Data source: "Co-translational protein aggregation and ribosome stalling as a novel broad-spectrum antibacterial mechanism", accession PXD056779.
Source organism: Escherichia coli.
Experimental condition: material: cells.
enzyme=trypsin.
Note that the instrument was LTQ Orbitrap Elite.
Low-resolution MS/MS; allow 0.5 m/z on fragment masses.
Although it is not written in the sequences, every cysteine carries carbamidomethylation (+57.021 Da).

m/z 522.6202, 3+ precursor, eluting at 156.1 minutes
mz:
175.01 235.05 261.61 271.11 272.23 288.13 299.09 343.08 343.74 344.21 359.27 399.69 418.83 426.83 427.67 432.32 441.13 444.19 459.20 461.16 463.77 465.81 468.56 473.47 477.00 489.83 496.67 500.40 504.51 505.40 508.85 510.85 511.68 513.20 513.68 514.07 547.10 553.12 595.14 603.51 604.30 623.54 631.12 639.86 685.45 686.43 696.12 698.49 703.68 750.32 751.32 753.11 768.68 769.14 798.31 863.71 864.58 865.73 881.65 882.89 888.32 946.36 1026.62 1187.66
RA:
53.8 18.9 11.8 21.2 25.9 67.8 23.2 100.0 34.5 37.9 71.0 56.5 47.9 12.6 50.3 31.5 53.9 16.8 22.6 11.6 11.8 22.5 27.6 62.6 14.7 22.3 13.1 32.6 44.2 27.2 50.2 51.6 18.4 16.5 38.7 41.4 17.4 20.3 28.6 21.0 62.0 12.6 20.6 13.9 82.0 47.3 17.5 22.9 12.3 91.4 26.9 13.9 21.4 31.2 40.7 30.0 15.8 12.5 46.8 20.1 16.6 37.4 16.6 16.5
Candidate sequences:
* EAIHAVFLYYAIR, confident, 99%
Chemical formula: C76H112N18O18; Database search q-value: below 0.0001; Organism: Escherichia coli; Residues the ladder does not order: E1-V6
Peak assignments:
y1	175.01
b5(2+) or y4(2+)	261.61
y2-NH3	271.11
y2	288.13
y3	359.27
y6(2+)	399.69
b8(2+)	441.13
y7(2+)	473.47
b10(2+)	604.30
b11(2+)	639.86
y5	685.45
y5+i	686.43
y6	798.31
b8	881.65